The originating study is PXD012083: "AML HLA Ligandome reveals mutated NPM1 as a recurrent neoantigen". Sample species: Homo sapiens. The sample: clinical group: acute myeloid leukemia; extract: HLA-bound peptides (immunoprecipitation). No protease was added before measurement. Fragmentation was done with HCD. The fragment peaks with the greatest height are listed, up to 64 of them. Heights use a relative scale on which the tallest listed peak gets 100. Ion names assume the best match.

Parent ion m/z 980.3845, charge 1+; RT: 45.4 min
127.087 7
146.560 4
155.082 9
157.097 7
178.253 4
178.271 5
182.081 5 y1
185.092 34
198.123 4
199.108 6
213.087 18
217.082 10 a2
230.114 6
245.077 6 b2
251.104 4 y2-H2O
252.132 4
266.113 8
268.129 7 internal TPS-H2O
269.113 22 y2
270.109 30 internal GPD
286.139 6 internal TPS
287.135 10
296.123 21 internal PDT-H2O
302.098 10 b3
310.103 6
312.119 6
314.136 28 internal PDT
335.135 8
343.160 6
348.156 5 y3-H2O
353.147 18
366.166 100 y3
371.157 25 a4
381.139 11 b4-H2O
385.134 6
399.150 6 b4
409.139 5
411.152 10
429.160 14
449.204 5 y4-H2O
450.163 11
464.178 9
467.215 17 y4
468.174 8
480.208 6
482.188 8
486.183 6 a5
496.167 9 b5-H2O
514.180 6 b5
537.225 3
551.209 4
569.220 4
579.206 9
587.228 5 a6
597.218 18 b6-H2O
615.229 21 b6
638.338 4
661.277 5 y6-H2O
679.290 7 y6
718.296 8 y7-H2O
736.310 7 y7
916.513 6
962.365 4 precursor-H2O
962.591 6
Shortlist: {"DEGPDTPSY": 0.99}
Modified residues: none
Calculated mass: 979.3771 Da
Precursor error: +0.2 ppm
Intensity explained: 59%
Backbone bonds with an ion: 7 of 8
Neutral mass: 979.377 Da